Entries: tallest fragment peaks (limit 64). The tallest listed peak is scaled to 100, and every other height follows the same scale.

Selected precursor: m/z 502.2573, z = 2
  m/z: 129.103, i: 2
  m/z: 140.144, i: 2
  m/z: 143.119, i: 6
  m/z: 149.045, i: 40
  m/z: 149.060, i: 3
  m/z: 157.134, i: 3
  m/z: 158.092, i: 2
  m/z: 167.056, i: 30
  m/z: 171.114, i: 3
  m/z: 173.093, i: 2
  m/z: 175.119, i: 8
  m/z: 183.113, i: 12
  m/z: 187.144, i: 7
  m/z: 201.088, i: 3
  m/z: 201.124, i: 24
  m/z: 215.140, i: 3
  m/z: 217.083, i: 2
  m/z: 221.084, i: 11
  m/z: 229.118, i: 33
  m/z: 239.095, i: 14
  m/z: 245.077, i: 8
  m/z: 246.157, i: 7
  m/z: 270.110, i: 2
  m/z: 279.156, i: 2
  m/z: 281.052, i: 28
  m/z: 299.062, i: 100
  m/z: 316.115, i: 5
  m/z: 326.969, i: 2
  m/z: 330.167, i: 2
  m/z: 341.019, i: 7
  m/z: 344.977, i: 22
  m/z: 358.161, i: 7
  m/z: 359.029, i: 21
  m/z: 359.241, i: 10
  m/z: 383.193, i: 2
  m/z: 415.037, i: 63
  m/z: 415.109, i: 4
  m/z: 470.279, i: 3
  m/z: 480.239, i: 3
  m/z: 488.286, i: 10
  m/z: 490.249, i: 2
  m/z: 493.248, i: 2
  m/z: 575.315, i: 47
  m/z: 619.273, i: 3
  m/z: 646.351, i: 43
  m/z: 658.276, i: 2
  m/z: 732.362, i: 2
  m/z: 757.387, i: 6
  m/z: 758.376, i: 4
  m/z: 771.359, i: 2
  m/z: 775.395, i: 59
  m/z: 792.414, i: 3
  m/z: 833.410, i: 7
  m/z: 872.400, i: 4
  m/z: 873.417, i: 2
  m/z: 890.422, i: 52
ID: LDEASELAR
P(correct): 0.99
Alternatives: none in contention
Elemental formula: C41H70N12O17
Calculated monoisotopic mass: 1002.4982 Da
Explained intensity: 44%
Backbone bonds with an ion: 8 of 8
Peak assignments: 175.119 y1; 246.157 y2; 359.241 y3; 488.286 y4; 575.315 y5; 646.351 y6; 775.395 y7; 890.422 y8; 229.118 b2; 358.161 b3; 158.092 y1-NH3; 279.156 y5-H2O(2+); 757.387 y7-H2O; 201.124 a2; 330.167 a3; 493.248 prec-H2O(2+); 173.093 internal EA-CO; 201.088 internal EA; 217.083 internal SE; 245.077 internal DE; 316.115 internal DEA

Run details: Cleavage enzyme: trypsin. Instrument and fragmentation method: LTQ Orbitrap Elite, HCD.